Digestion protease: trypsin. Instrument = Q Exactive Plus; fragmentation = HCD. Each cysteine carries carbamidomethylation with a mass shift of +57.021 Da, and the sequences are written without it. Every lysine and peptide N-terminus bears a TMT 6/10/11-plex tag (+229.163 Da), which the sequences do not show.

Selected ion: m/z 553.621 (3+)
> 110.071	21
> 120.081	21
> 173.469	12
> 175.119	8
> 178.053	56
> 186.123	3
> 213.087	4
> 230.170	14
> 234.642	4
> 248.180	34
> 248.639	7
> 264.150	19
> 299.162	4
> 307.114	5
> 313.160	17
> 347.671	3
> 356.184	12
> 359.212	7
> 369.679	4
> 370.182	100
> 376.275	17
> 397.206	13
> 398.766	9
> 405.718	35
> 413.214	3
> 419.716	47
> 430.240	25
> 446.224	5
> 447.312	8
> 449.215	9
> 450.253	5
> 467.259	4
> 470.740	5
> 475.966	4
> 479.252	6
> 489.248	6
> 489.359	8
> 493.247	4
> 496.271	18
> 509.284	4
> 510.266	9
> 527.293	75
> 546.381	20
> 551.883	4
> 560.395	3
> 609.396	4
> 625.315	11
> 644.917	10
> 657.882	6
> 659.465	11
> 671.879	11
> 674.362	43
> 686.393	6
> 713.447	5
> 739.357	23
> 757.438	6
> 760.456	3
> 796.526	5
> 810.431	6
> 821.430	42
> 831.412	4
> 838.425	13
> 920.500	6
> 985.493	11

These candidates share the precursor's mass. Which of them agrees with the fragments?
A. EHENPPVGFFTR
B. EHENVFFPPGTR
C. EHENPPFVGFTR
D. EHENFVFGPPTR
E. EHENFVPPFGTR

B, sequence EHENVFFPPGTR.

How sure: 99%
Fragment ions:
Imm-H: 110.071
Imm-F: 120.081
y1: 175.119
whole tag: 230.170
b2 2+: 248.639
y5 2+: 264.150
b3 2+: 313.160
b1: 359.212
b4 2+: 370.182
y4-NH3: 413.214
b5 2+: 419.716
y4: 430.240
internal FFPP: 489.248
b6 2+: 493.247
b2: 496.271
y5-H2O: 509.284
y5-NH3: 510.266
y5: 527.293
b3: 625.315
y6: 674.362
b4: 739.357
a5: 810.431
y7: 821.430
b5: 838.425
y8: 920.500
b6: 985.493